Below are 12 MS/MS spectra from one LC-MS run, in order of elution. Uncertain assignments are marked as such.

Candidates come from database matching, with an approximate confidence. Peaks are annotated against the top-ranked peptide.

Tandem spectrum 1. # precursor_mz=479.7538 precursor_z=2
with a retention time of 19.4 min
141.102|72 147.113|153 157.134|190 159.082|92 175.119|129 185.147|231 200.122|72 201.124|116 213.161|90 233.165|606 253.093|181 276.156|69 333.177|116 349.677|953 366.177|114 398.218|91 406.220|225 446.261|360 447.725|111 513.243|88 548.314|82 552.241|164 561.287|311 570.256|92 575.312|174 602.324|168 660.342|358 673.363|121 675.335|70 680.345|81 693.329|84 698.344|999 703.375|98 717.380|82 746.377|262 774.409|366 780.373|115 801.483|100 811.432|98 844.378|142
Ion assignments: 147.11 y1 +K | 276.16 y2 +E | 333.18 y3 +G | 446.26 y4 +I | 561.29 y5 +D | 698.34 y6 +H | 349.68 y6^2+ | 811.43 y7 +I | 406.22 y7^2+ | 398.22 b3 +FIH | 513.24 b4 +D | 233.17 a2 | 253.09 internal-HD | 366.18 internal-IHD
Proposed peptides:
- FIHDIGEK	0.99
Formula: C44H67N11O13; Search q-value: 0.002

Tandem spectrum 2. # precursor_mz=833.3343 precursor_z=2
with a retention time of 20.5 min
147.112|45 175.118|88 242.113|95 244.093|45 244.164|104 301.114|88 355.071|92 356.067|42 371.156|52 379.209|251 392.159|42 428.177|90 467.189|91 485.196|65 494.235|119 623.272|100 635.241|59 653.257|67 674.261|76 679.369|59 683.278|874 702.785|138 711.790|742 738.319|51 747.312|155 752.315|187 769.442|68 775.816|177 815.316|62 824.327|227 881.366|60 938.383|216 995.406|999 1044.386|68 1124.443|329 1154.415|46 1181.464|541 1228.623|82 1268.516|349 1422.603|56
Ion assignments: 175.12 y1 +R | 379.21 y3 +GF | 494.24 y4 +D | 623.27 y5 +E | 752.32 y6 +E | 881.37 y7 +E | 938.38 y8 +G | 995.41 y9 +G | 1124.44 y10 +E | 1181.46 y11 +G | 1268.52 y12 +S | 683.28 y13^2+ +P | 711.79 y14^2+ +G | 747.31 y15^2+ +A | 775.82 y16^2+ +G | 244.09 b3 +N(+0.98)GA | 301.11 b4 +G | 485.20 b6 +PS | 702.79 y14-H2O^2+ | 467.19 b6-H2O | 653.26 b8-H2O | 1154.42 b13-H2O | 824.33 precursor-H2O^2+ | 242.11 internal-GPS | 371.16 internal-PSGE | 428.18 internal-PSGEG
Proposed peptides:
- N(+0.98)GAGPSGEGGEEEDGFR	0.99
Formula: C66H96N20O31; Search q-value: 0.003

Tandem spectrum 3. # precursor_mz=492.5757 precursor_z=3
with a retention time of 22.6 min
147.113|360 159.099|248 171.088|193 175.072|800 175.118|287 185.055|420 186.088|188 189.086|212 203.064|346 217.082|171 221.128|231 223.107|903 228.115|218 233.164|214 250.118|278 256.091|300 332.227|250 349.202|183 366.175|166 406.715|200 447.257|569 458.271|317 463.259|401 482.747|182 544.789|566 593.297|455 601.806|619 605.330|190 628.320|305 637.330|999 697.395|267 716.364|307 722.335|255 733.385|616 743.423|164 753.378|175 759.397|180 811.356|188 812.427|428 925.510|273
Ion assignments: 147.11 y1 +K | 332.23 y3 +GK | 447.26 y4 +N(+0.98) | 697.40 y6 +HI | 349.20 y6^2+ | 812.43 y7 +D | 406.72 y7^2+ | 925.51 y8 +L | 463.26 y8^2+ | 544.79 y9^2+ +Y | 601.81 y10^2+ +N | 637.33 y11^2+ +A | 203.06 b2 +DS | 593.30 y10-NH3^2+ | 628.32 y11-H2O^2+ | 185.06 b2-H2O | 256.09 b3-H2O | 175.07 a2 | 186.09 internal-AN | 366.18 internal-LDH
Proposed peptides:
- DSANYLDHIN(+0.98)GKK	0.98
Formula: C63H98N18O23; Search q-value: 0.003

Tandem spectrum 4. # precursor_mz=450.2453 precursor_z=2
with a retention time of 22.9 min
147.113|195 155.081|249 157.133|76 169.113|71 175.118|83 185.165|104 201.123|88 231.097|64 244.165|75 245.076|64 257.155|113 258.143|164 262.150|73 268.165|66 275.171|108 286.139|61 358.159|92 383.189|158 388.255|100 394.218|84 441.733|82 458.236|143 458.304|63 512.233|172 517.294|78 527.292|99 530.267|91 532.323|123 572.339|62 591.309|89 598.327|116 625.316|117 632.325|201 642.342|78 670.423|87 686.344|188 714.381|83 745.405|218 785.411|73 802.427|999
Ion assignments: 147.11 y1 +K | 275.17 y2 +Q | 388.26 y3 +L | 517.29 y4 +E | 632.33 y5 +D | 745.41 y6 +L | 802.43 y7 +G | 155.08 b2 +PG | 268.17 b3 +L | 383.19 b4 +D | 512.23 b5 +E | 625.32 b6 +L | 258.14 y2-NH3 | 785.41 y7-NH3 | 441.73 precursor-NH3^2+ | 245.08 internal-DE | 286.14 internal-GLD | 358.16 internal-LDE
Proposed peptides:
- PGLDELQK	0.99
Formula: C39H66N10O14; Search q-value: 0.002

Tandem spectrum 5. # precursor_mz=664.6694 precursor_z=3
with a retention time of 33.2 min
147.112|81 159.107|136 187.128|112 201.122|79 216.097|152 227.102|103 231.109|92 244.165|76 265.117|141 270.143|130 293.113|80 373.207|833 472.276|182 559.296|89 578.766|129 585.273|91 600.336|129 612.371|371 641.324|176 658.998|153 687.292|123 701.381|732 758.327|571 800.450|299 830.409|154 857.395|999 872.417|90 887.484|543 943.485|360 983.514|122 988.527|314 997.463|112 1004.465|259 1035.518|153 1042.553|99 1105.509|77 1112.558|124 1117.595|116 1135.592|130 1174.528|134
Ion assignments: 147.11 y1 +K | 373.21 y3 +PE | 472.28 y4 +V | 600.34 y5 +Q | 701.38 y6 +T | 800.45 y7 +V | 887.48 y8 +S | 988.53 y9 +T | 1135.59 y10 +F | 687.29 b7 | 758.33 b8 +A | 857.40 b9 +V | 1004.47 b10 +F | 1105.51 b11 +T | 1117.60 y10-H2O | 559.30 y10-H2O^2+ | 1174.53 b12-H2O | 659.00 precursor-NH3^3+ | 201.12 internal-VT | 227.10 internal-PE
Proposed peptides:
- KEEAGN(+0.98)GAVFTSVTQVPEK	0.90
Formula: C86H138N22O32; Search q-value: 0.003

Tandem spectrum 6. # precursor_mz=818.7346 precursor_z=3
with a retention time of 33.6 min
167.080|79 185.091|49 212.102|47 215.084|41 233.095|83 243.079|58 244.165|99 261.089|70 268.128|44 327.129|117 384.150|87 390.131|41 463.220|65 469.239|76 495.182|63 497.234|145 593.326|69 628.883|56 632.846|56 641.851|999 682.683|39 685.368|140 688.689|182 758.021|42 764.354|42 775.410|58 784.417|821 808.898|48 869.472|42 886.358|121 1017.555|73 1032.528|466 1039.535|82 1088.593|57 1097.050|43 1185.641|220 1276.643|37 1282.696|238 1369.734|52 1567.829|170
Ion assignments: 244.17 y2 +PK | 1017.56 y10 | 1088.59 y11 +A | 1185.64 y12 +P | 593.33 y12^2+ | 1282.70 y13 +P | 641.85 y13^2+ | 1369.73 y14 +S | 685.37 y14^2+ | 1567.83 y16 +PT | 784.42 y16^2+ | 869.47 y18^2+ +GL | 1032.53 y21^2+ +PND | 688.69 y21^3+ | 1097.05 y22^2+ +E | 261.09 b2 +EM | 390.13 b3 +E | 886.36 b8 | 632.85 y13-H2O^2+ | 775.41 y16-H2O^2+ | 243.08 b2-H2O | 233.10 a2 | 167.08 internal-SP-H2O | 185.09 internal-SP | 212.10 internal-PN | 327.13 internal-PND | 384.15 internal-PNDG | 497.23 internal-PNDGL
Proposed peptides:
- EMEPNDGLPTSPPAGSTLESAKPK with an M+1 precursor	0.90
Formula: C104H169N27O39S; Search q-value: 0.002

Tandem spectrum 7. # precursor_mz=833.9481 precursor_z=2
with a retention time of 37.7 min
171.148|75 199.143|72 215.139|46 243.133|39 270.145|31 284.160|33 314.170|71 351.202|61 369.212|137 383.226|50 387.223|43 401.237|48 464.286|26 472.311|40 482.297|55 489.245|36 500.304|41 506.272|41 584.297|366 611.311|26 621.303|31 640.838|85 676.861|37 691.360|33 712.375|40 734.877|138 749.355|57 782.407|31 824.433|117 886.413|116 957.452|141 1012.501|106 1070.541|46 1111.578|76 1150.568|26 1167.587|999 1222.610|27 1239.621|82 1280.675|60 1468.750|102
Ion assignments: 782.41 y7 | 1012.50 y9 +TE | 1111.58 y10 +V | 1239.62 y11 +Q | 676.86 y12^2+ +L | 712.38 y13^2+ +A | 243.13 b2 +EL | 314.17 b3 +A | 1222.61 y11-NH3 | 611.31 y11-H2O^2+ | 215.14 a2 | 824.43 precursor-H2O^2+
Proposed peptides:
- ELALQVTEHLENAAK with an M+1 precursor	0.80
- something else	0.20

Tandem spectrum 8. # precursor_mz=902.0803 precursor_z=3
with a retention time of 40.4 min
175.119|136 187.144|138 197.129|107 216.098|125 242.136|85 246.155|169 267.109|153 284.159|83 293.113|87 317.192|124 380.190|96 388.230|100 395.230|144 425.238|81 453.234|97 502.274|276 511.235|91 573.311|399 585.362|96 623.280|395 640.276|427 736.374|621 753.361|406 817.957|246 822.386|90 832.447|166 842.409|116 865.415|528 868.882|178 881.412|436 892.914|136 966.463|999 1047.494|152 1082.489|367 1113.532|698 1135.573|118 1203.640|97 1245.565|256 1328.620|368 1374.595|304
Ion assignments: 175.12 y1 +R | 246.16 y2 +A | 317.19 y3 +A | 388.23 y4 +A | 502.27 y5 +N | 573.31 y6 +A | 736.37 y7 +Y | 865.42 y8 +E | 966.46 y9 +T | 1113.53 y10 +F | 1328.62 y12 +SQ | 267.11 b2 +HE | 380.19 b3 +I | 511.24 b4 +M | 640.28 b5 +E | 753.36 b6 +I | 881.41 b7 +Q | 1082.49 b9 +SN | 1245.57 b10 +Y | 623.28 b10^2+ | 1374.60 b11 +E | 868.88 b14^2+ +SQF | 216.10 internal-QS | 293.11 internal-YE
Proposed peptides:
- HEIMEIQSNYESQFTEYANAAAR with an M+2 precursor	0.99
Formula: C116H172N32O41S; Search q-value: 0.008

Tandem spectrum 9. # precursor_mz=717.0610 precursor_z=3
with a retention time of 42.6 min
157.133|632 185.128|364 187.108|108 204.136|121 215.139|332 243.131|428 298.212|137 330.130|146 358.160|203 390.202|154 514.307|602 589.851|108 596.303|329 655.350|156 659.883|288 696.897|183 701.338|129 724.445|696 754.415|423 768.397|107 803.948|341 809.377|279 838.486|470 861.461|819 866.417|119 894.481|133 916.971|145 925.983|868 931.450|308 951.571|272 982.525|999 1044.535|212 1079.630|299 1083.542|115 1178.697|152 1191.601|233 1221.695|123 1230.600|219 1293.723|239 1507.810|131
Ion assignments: 514.31 y4 | 724.45 y6 +PI | 838.49 y7 +N | 951.57 y8 +L | 1079.63 y9 +Q | 1178.70 y10 +V | 589.85 y10^2+ | 1293.72 y11 +D | 696.90 y12^2+ +V | 1507.81 y13 +D | 754.42 y13^2+ | 803.95 y14^2+ +V | 861.46 y15^2+ +D | 925.98 y16^2+ +E | 982.53 y17^2+ +L | 655.35 y17^3+ | 185.13 b2 +AI | 298.21 b3 +L | 916.97 y16-H2O^2+ | 157.13 a2 | 215.14 internal-LE-CO | 243.13 internal-LE | 330.13 internal-DVD | 358.16 internal-LED
Proposed peptides:
- AILEDVDVDVQLNPIPNKR with an M+1 precursor	0.99
Formula: C94H158N26O31; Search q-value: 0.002

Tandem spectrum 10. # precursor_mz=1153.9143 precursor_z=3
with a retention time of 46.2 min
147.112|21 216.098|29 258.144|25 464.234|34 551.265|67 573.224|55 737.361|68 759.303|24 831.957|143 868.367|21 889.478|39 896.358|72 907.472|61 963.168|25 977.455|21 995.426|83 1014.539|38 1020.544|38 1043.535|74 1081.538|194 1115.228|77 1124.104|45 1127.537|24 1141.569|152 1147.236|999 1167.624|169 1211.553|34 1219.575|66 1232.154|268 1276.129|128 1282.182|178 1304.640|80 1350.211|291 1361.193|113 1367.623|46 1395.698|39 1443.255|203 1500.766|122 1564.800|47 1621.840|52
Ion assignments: 147.11 y1 +K | 464.23 y4 +STE | 551.27 y5 +S | 737.36 y7 +SV | 907.47 y9 +GI | 1020.54 y10 +I | 1167.62 y11 +F | 831.96 y15^2+ | 889.48 y16^2+ +D | 1124.10 y21^2+ | 1232.15 y23^2+ +ES | 1350.21 y25^2+ +HV | 1443.26 y26^2+ +W | 1500.77 y27^2+ +D | 1564.80 y28^2+ +Q | 1043.54 y28^3+ | 1621.84 y29^2+ +N | 1115.23 y30^3+ +T | 216.10 b2 +NT | 573.22 b5 +NQD | 759.30 b6 +W | 896.36 b7 +H | 995.43 b8 +V | 1219.58 b21^2+ | 1276.13 b22^2+ +I | 1304.64 b23^2+ +G | 1361.19 b24^2+ +I | 258.14 y2-H2O | 1395.70 b25-H2O^2+ | 868.37 a7 | 1147.24 precursor-H2O^3+
Proposed peptides:
- NTNQDWHVESGLSVLDREPLFIGISVSSTEK with an M+2 precursor	0.99
Formula: C151H237N41O52; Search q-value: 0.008

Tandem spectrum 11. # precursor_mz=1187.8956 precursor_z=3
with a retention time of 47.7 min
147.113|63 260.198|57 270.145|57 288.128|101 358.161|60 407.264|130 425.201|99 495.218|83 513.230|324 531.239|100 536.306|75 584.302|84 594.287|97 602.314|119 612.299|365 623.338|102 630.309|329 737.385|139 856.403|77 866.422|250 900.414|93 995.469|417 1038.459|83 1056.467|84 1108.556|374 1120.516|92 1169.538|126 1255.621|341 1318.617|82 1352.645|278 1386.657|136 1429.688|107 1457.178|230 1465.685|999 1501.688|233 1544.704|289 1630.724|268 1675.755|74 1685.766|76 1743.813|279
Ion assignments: 147.11 y1 +K | 260.20 y2 +L | 407.26 y3 +F | 536.31 y4 +E | 623.34 y5 +S | 737.39 y6 +N | 866.42 y7 +E | 995.47 y8 +E | 1108.56 y9 +L | 1255.62 y10 +F | 1386.66 y11 +M | 1501.69 y12 +D | 1630.72 y13 +E | 1743.81 y14 +L | 1352.65 y23^2+ | 1465.69 y25^2+ +PE | 531.24 b6 | 630.31 b7 +V | 856.40 b9 +PE | 425.20 y7-NH3^2+ | 1457.18 y25-NH3^2+ | 270.15 b3-H2O | 513.23 b6-H2O | 612.30 b7-H2O | 1685.77 b17-H2O | 602.31 a7 | 358.16 internal-LED
Proposed peptides:
- SVTADGVPEPTPTYNSSILEDMFLEENSEFLK with an M+2 precursor	0.99
Formula: C157H239N35O57S; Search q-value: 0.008

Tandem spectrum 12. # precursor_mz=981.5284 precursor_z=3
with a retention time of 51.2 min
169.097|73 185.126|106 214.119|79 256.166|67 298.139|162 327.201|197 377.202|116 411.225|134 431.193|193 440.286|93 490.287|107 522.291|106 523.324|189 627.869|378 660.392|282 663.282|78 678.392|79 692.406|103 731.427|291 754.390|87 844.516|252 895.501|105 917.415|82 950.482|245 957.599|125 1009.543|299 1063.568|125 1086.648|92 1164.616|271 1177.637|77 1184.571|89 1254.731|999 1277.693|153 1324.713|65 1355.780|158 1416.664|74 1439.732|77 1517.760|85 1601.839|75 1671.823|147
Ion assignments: 377.20 y3 +TEK | 490.29 y4 +I | 660.39 y6 +GI | 731.43 y7 +A | 844.52 y8 +I | 957.60 y9 +L | 1086.65 y10 +E | 1254.73 y12 +PA | 627.87 y12^2+ | 1355.78 y13 +T | 678.39 y13^2+ | 185.13 b2 +IA | 256.17 b3 +A | 523.32 b6 +PGI | 895.50 b9 +SVW | 1009.54 b10 +N | 1177.64 b12 +PA | 1324.71 b13 +F | 1439.73 b14 +D | 169.10 internal-AP | 298.14 internal-PAE | 411.23 internal-PAEL | 431.19 internal-PAFD
Proposed peptides:
- IAAPGISVWNPAFDM(+15.99)TPAELIAGIITEK with an M+1 precursor	0.90
Formula: C135H213N31O40S; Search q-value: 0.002

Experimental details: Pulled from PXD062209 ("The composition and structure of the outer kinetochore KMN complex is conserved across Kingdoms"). Organism: Arabidopsis thaliana. Affinity purification coupled to mass spectrometry in Arabidopsis cell suspension cultures was used to define the composition of the outer kinetochore KMN complex in plants. DSN1, CSM1 (N- and C-terminal GSrhino fusions) and KNL1 (N-terminal fusion) served as baits, each purified in triplicate. Interactors were filtered against a large control AP-MS dataset of non-related baits. Recorded for this sample: material: cell suspension culture; extract: GSrhino affinity purification, on-bead digest. The enzyme used for digestion was trypsin. Analysis was carried out on Q Exactive.